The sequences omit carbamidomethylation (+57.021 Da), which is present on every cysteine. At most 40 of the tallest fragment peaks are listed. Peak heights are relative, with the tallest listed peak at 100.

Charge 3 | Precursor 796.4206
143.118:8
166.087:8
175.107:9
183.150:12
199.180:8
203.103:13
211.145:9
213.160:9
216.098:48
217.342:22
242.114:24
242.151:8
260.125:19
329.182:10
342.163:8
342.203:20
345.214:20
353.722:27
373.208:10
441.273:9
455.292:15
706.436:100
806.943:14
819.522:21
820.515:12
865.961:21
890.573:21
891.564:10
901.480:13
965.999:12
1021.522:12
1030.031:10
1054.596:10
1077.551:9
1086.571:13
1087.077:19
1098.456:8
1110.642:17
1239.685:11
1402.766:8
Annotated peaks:
- y14^2, 865.961
- y15^2 +A, 901.480
- y16^2 +E, 965.999
- y17^2 +Q, 1030.031
- y18^2 +L, 1086.571
- b2 +SQ, 216.098
- b3 +L, 329.182
- y17-17^2, 1021.522
- y18^2 iso1, 1087.077
Top hit: SQLQEAPLEWKALLEM[Oxidation]QQTK
Match probability: 90%
Runners-up: none found
Mods: oxidation on M16 | Molecular formula: C105H171N27O34S | Monoisotopic mass: 2386.2202 Da | Mass error: +8.3 ppm | Bond coverage: 5 of 19 | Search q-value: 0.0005 | Organism: Bos taurus | Precursor neutral mass: 2386.240 Da
Probably co-isolated: TTGIVMDSGDGVTHTVPIYEGYALPHAILR [z=4] - b2 203.103, b3 260.125, b4 373.208, y6 706.436, y7 819.522, y10 1110.642, y11 1239.685

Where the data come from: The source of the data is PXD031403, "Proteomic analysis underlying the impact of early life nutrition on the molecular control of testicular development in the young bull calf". The material is from Bos taurus. The sample: material: testes parenchyma. The digest was prepared with trypsin. Recorded with HCD fragmentation (instrument: Q Exactive).